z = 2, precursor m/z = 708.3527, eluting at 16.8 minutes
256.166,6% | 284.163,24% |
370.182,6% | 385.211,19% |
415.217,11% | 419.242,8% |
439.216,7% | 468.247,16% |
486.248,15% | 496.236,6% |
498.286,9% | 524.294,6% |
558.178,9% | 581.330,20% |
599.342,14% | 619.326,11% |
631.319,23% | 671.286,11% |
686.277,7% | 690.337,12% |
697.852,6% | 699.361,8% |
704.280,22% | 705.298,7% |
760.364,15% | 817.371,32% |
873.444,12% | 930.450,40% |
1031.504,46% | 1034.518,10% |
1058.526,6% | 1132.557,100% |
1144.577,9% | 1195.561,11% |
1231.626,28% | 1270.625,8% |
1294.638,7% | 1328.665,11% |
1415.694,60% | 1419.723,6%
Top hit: SPVTTLLEC[Carbamidomethyl]MHK (confident)
Modifications: carbamidomethylation on C9
Calculated mass: 1414.6949 Da
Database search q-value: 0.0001
Protein match: Double-stranded RNA-specific adenosine deaminase (ADAR, P55265)
Protein's organism: Homo sapiens
Precursor neutral mass: 1414.691 Da
Residues the ladder does not order: E8-C9, H11-K12
Matched peaks:
256.166,6% a3 | 284.163,24% b3 |
370.182,6% ? | 385.211,19% b4 |
415.217,11% y3 | 419.242,8% ? |
439.216,7% ? | 468.247,16% b5-H2O |
486.248,15% b5 | 496.236,6% ? |
498.286,9% ? | 524.294,6% ? |
558.178,9% int(EC[Carbamidomethyl]MH) | 581.330,20% b6-H2O |
599.342,14% b6 | 619.326,11% ? |
631.319,23% ? | 671.286,11% ? |
686.277,7% y5-H2O | 690.337,12% ? |
697.852,6% ? | 699.361,8% prec-H2O²⁺ |
704.280,22% y5 | 705.298,7% ? |
760.364,15% ? | 817.371,32% y6 |
873.444,12% ? | 930.450,40% y7 |
1031.504,46% y8 | 1034.518,10% ? |
1058.526,6% ? | 1132.557,100% b10 |
1144.577,9% ? | 1195.561,11% ? |
1231.626,28% y10 | 1270.625,8% ? |
1294.638,7% ? | 1328.665,11% y11 |
1415.694,60% ? | 1419.723,6% ?

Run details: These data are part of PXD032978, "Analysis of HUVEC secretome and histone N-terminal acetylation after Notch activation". Organism: Homo sapiens. The study asks how stimulation of Notch signalling changes the secretome and histone N-terminal acetylation of human umbilical vein endothelial cells. Cells were lentivirally transduced with a Notch intracellular domain overexpression construct or an empty-vector control. Conditioned medium (n=6) and histone-enriched fractions (n=2, analytical triplicates) were analysed by shotgun proteomics. The sample: strain: HUVEC; method: timsTOF Pro DDA-PASEF positive mode, C18 nanoLC. The enzyme used for digestion was trypsin.